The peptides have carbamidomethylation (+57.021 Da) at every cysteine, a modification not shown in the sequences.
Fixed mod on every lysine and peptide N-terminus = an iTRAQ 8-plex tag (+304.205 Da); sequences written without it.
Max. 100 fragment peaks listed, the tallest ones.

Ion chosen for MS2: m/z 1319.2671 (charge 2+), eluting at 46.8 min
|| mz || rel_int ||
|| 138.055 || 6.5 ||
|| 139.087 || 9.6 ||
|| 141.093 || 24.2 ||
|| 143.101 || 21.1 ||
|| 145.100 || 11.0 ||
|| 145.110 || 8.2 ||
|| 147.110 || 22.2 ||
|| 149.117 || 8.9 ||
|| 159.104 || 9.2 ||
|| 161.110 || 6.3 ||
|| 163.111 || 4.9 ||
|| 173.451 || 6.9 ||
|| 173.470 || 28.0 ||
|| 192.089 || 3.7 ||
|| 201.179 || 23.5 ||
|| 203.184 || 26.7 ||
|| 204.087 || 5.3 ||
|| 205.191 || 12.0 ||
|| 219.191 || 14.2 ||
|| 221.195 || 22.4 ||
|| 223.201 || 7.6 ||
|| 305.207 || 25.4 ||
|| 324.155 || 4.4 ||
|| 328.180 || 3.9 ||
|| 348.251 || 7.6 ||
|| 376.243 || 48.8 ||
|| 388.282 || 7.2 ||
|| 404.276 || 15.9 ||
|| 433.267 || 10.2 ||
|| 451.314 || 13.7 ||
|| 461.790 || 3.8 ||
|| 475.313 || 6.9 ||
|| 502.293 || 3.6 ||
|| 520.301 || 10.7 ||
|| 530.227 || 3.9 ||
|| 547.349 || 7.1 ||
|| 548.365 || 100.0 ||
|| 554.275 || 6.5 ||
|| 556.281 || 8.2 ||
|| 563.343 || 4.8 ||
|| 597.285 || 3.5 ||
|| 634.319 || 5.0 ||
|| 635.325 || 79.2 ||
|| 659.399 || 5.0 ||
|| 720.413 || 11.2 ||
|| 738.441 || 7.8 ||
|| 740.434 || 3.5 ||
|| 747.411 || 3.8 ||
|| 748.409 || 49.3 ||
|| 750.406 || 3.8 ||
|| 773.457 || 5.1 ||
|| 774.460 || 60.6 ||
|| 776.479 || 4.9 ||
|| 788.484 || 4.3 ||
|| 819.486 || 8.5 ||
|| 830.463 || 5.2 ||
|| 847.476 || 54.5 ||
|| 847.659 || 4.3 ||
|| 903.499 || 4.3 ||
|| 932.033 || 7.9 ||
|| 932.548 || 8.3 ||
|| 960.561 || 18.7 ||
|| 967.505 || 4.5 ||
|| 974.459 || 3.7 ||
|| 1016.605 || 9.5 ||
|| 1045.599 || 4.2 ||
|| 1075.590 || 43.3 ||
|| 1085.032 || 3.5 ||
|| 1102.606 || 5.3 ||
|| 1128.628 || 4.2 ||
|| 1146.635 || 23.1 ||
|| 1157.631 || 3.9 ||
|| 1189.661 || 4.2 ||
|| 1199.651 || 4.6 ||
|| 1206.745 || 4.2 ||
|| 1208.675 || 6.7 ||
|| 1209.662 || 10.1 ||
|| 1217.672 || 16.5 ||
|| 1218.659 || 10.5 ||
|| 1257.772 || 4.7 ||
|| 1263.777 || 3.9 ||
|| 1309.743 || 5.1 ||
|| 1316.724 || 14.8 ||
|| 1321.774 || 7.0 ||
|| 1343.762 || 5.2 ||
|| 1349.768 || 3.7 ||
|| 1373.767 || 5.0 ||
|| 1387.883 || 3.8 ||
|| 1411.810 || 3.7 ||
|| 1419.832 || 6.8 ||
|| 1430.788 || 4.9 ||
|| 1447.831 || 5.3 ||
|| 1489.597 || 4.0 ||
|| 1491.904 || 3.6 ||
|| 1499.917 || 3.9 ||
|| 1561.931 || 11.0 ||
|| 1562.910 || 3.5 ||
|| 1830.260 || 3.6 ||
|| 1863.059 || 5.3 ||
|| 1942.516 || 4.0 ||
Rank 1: AGSDLVLDAAVGGKPEPK as its M+1 isotope
Match confidence: 0.99
Could also be: none
Molecular formula: C96[13C]21H198N29[15N]3O35; Calculated mass: 2635.5313 Da; Intensity explained: 54%; Measured neutral mass: 2636.520 Da (M+1 peak)
Annotated peaks: 451.31 (y1) | 548.37 (y2) | 774.46 (y4) | 1206.75 (y5) | 1263.78 (y6) | 1561.93 (y10) | 376.24 (b1) | 433.27 (b2) | 520.30 (b3) | 635.33 (b4) | 748.41 (b5) | 847.48 (b6) | 960.56 (b7) | 1075.59 (b8) | 1146.64 (b9) | 1217.67 (b10) | 1316.72 (b11) | 1373.77 (b12) | 1430.79 (b13) | 1863.06 (b14) | 932.03 (b14^2) | 659.40 (y3-H2O) | 830.46 (y11-NH3^2) | 502.29 (b3-H2O) | 1128.63 (b9-H2O) | 1199.65 (b10-H2O) | 348.25 (a1) | 720.41 (a5) | 819.49 (a6) | 1189.66 (a10) | 1309.74 (precursor-H2O^2) | 324.16 (internal PEP) | 547.35 (internal GGK)

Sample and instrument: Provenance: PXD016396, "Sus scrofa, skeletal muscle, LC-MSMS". Organism of origin: Sus scrofa domesticus. Sample details: run type: fraction series; strain: Duroc x Landrace x Large White crossbred; material: longissimus dorsi skeletal muscle; multiplexed diets: control (1.31% lysine), lysine deficiency (0.83% lysine), lysine rescue, pooled reference; fraction: 12. Peptides were produced with trypsin as the protease. The spectra come from Orbitrap Fusion, and fragmentation was by HCD.